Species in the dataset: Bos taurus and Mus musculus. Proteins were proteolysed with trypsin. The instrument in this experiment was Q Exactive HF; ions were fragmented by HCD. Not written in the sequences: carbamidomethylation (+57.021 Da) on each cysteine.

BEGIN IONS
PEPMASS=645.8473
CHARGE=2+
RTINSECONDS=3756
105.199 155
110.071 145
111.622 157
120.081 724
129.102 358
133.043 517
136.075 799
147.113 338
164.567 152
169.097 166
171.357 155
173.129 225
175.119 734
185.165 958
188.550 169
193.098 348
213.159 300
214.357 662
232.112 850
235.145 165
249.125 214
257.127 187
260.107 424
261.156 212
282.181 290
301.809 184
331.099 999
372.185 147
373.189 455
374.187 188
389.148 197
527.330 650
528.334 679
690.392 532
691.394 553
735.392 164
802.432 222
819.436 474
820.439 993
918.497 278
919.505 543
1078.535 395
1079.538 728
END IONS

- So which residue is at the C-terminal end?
  Arginine, i.e. R.

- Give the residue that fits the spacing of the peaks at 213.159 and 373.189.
  A difference of 160.030 is observed; it matches cysteine (C) with carbamidomethylation, residue mass 160.031.

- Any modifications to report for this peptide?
  Nope.

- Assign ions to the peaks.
  175.12 = y1 +R | 527.33 = y5 | 690.39 = y6 +Y | 819.44 = y7 +E | 918.50 = y8 +V | 1078.54 = y9 +C | 213.16 = b2 +LV | 373.19 = b3 +C | 185.17 = a2 | 389.15 = int(CVE) | 133.04 = immonium C(cam) | 136.08 = immonium Y

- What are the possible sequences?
  LVCVEYPGVVR (0.99)

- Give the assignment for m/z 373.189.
  That peak, m/z 373.189, is b3: the first 3 residues (LVC), charge 1+.

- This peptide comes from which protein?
  General transcription factor 3C polypeptide 5 (Gtf3c5, Q8R2T8, Mus musculus), residues 24 to 34.

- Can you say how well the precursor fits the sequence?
  We calculate m/z 645.8474, so the error is -0.1 ppm.